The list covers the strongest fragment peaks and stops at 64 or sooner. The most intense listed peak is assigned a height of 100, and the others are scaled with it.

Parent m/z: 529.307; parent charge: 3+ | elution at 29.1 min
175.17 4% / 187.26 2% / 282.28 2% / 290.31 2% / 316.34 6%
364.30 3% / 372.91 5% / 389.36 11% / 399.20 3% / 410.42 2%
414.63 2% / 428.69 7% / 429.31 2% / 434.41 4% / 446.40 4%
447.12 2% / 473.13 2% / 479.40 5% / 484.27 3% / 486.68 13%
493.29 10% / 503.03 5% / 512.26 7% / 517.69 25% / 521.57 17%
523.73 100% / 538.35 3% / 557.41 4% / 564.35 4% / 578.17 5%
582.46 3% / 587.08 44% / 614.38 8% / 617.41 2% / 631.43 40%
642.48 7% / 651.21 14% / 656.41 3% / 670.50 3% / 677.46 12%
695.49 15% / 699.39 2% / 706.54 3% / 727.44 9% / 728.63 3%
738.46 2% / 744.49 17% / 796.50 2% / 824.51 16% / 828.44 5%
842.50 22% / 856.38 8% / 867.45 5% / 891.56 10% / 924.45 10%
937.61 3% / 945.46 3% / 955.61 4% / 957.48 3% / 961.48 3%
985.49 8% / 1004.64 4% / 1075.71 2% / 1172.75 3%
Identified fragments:
175.17 y1+ +R
290.31 y2+ +D
389.36 y3+ +V
631.43 y5+ +NK
744.49 y6+ +I
891.56 y7+ +F
446.40 y7++
1004.64 y8+ +L
503.03 y8++
1075.71 y9+ +A
538.35 y9++
1172.75 y10+ +P
587.08 y10++
651.21 y11++ +K
486.68 y13+++ +GV
187.26 b2+ +EG
582.46 b6+
695.49 b7+ +L
842.50 b8+ +F
955.61 b9+ +I
706.54 b13++
614.38 y5-NH3+
727.44 y6-NH3+
493.29 b5-H2O+
564.35 b6-H2O+
677.46 b7-H2O+
824.51 b8-H2O+
937.61 b9-H2O+
523.73 p-H2O+++
728.63 y6-NH3+ M+1
Best match: EGVKPALFINKVDR (confidence 99%)
PTMs: none | Formula: C72H120N20O20 | Bonds covered: 12 of 13 | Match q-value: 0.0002 | Neutral mass: 1584.899 Da

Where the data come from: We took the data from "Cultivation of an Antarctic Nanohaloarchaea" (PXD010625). Conditions of this sample: run type: fraction series; organism: Candidatus Nanohaloarchaeum antarcticus with Halorubrum lacusprofundi (enrichment co-culture); material: cells (whole cell protein extract); extract: SDS-PAGE gel slice, in-gel trypsin digest; fraction: gel slice 95-175 kDa. Digestion: trypsin. Instrument used: Orbitrap Fusion Lumos. Fragment m/z values are accurate only to about 0.5.